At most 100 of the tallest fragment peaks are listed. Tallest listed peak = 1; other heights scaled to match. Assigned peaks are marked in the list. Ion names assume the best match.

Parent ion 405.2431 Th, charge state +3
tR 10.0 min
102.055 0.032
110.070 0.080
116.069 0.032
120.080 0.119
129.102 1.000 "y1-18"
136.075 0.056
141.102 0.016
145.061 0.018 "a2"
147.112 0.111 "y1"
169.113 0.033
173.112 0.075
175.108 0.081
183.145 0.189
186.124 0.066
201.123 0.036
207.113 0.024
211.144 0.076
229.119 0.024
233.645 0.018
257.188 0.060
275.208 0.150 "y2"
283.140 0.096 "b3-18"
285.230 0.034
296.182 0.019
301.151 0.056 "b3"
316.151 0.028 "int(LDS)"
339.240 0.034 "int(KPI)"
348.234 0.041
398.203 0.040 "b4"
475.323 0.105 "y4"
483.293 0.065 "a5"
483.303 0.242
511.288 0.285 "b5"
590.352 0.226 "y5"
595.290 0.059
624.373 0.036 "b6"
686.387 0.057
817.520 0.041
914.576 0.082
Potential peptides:
1. N[Deamidated]GKPILDSIKK, 0.98
Calculated monoisotopic mass: 1212.7078 Da
Precursor mass error: -0.3 ppm
Share of listed intensity explained: 59%
Measured neutral mass: 1212.707 Da

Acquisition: Protease used: trypsin.